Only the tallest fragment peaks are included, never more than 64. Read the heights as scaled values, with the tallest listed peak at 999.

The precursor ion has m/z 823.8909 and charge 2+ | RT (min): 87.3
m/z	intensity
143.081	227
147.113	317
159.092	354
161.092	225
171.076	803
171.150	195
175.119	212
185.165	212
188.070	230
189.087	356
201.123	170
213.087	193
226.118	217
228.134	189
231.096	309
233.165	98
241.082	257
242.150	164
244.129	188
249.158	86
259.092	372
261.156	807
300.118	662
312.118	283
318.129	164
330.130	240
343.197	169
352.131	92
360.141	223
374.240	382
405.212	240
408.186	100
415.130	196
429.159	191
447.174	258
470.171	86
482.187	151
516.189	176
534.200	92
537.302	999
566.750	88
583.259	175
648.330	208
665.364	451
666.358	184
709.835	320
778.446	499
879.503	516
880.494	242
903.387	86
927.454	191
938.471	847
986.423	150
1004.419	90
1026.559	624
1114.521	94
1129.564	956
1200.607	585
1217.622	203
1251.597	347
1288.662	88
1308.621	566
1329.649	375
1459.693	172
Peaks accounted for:
147.113	y(1) +K
261.156	y(2) +N
374.240	y(3) +L
537.302	y(4) +Y
665.364	y(5) +Q
778.446	y(6) +L
1026.559	y(8) +FT
1129.564	y(9) +C
1200.607	y(10) +A
1329.649	y(11) +E
189.087	b(2) +ST
318.129	b(3) +E
447.174	b(4) +E
244.129	y(2)-NH3
648.330	y(5)-NH3
171.076	b(2)-H2O
300.118	b(3)-H2O
429.159	b(4)-H2O
161.092	a(2)
213.087	int. TE-H2O
228.134	int. LN
231.096	int. TE
241.082	int. EE-H2O
242.150	int. LQ
259.092	int. EE
312.118	int. EEA-H2O
330.130	int. EEA
343.197	int. TLQ
352.131	int. CFT
360.141	int. TEE
405.212	int. LQY
Rank 1: STEEACFTLQYLNK (confidence 0.99)
Elemental formula: C72H111N17O25S
Protein match: Microtubule-associated protein 1B (Map1b, P15205)
Position in protein: 377-390
Organism: Rattus norvegicus
Measured neutral mass: 1645.767 Da

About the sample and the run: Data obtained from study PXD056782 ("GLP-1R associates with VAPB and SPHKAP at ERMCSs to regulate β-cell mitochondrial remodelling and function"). Sample organism: Rattus norvegicus. Sample conditions: material: beta cell line (insulinoma cells); extract: anti-FLAG co-immunoprecipitate, on-bead tryptic digest. The digestion used trypsin. Fragmentation was carried out by HCD, with Q Exactive as the instrument.